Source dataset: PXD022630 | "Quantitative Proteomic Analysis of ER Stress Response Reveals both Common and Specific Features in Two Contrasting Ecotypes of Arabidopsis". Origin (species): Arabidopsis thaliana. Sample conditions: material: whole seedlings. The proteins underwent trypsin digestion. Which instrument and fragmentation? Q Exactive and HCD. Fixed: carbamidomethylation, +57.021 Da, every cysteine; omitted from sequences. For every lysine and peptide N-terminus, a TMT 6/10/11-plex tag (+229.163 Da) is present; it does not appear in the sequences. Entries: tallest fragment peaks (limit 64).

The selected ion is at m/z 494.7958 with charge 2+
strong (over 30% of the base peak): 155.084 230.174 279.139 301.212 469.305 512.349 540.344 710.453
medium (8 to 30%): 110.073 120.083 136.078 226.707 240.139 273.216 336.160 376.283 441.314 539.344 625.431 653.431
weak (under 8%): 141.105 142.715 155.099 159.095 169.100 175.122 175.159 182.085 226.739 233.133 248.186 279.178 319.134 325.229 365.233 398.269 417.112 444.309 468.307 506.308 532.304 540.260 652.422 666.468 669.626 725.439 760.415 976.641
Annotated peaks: [(182.085, "y1 +Y"), (279.139, "y2 +P"), (336.160, "y3 +G"), (301.212, "b1 +A"), (398.269, "b2 +P"), (469.305, "b3 +A"), (540.344, "b4 +A"), (653.431, "b5 +L"), (710.453, "b6 +G"), (273.216, "a1"), (441.314, "a3"), (512.349, "a4"), (625.431, "a5"), (141.105, "int PA-CO"), (155.084, "int GP"), (169.100, "int PA"), (240.139, "int PAA"), (136.078, "imm. Y"), (230.174, "tag ion")]
Top hit: APAALGPY (confident)
Chemical formula: C44[13C]4H74N9[15N]O12
Calculated monoisotopic mass: 987.5592 Da
Precursor error: +18.0 ppm
Intensity explained: 81%
Backbone bonds with an ion: 7 of 7
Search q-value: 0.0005
Source protein: Reactive Intermediate Deaminase A, chloroplastic (RIDA, Q94JQ4)
Organism: Arabidopsis thaliana